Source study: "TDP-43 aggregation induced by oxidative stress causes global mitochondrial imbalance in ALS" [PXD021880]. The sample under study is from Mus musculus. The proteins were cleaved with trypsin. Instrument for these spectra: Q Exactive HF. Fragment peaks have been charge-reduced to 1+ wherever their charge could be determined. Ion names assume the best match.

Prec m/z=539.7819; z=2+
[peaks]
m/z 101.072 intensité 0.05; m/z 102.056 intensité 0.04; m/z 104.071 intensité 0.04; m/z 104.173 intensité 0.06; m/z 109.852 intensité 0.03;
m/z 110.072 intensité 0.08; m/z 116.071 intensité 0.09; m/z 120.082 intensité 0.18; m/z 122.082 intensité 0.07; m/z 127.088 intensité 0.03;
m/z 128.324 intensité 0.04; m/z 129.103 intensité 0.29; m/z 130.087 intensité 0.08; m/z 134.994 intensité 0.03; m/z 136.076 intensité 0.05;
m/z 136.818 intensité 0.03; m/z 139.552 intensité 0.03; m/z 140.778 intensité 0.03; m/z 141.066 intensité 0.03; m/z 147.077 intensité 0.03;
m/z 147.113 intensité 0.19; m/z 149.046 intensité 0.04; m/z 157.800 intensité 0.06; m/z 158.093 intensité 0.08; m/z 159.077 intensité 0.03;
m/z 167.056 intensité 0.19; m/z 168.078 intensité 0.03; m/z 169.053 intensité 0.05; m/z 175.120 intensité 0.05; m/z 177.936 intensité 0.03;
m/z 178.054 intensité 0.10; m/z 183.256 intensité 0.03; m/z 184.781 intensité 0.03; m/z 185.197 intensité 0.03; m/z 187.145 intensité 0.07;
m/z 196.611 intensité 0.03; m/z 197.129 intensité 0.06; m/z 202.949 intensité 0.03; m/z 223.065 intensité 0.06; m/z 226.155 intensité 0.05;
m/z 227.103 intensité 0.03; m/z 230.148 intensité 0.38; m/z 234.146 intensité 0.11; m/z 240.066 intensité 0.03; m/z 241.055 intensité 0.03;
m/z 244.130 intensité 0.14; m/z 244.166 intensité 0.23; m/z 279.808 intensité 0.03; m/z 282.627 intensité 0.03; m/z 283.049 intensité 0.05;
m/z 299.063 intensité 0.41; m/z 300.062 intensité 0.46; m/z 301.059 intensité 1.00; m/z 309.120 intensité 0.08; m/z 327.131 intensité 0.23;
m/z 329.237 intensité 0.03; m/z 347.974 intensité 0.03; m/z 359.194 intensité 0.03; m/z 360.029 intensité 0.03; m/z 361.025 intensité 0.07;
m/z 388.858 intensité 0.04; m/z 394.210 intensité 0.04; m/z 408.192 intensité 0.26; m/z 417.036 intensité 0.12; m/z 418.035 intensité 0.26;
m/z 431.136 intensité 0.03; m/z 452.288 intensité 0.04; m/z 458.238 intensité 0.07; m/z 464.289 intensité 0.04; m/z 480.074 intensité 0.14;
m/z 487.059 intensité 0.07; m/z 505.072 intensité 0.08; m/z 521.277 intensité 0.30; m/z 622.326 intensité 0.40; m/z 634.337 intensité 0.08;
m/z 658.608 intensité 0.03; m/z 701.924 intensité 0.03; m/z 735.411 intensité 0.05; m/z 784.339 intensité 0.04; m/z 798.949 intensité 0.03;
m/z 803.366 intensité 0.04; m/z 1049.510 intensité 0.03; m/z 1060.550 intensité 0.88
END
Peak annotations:
| m/z | ion |
|---|---|
| 147.113 | y1 |
| 234.146 | y2 |
| 408.192 | y3 |
| 521.277 | y4 |
| 622.326 | y5 |
| 735.411 | y6 |
| 129.103 | y1-H2O |
| 130.087 | y1-NH3 |
| 168.078 | b2-H2O |
| 327.131 | b4-NH3 |
| 101.072 | a1 |
| 158.093 | a2 |
Candidates, best first:
#1 QGGTLTLC(pam)SK (0.90)
Elemental formula: C44H79N13O16S
Calculated mass: 1077.5488 Da
Precursor error: +0.4 ppm
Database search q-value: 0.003
Protein: human endogenous retrovirus K endopeptidase (gag, Q61213)
Location: 479-488
Protein's organism: Mus musculus
Order not fixed by the main ion series: Q1-T4